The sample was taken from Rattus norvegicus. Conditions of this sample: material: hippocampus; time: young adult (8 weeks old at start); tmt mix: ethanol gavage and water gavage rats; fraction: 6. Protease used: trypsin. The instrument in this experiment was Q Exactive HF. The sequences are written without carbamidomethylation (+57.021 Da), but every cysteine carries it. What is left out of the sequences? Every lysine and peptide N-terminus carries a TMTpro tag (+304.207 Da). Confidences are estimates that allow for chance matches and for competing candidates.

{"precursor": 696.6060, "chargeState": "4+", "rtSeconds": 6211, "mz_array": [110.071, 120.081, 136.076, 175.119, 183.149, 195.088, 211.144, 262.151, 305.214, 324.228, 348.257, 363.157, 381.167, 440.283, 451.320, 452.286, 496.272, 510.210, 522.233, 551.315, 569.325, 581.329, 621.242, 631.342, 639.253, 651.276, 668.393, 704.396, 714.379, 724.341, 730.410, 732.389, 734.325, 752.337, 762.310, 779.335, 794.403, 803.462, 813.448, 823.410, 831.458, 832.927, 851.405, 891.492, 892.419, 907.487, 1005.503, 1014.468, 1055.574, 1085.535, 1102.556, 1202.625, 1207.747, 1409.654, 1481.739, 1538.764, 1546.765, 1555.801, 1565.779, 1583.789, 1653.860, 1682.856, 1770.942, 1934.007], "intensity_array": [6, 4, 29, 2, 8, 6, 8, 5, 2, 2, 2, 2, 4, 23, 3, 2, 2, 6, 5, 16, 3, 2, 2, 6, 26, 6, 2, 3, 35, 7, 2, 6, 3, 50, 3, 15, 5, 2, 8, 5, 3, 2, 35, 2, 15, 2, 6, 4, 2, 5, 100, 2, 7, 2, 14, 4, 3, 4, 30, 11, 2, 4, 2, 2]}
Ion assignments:
175.119	y1 +R
262.151	y2 +S
522.233	y4 +ME
651.276	y5 +E
779.335	y6 +Q
892.419	y7 +I
1005.503	y8 +L
1102.556	y9 +P
1481.739	b9
762.310	y6-NH3
381.167	y6-H2O++
1085.535	y9-NH3
324.228	int PLI
452.286	int PLIQ
581.329	int PLIQE
110.071	immonium H
136.076	immonium Y
305.214	tag ion
Match: HGWEELVYYTVPLIQEMESR (90%)
Modifications: only the fixed ones | Matched intensity: 38% | Cleavages seen: 9 of 19 | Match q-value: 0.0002 | Order taken from the database: H1-Y9, T10-V11, M17-E18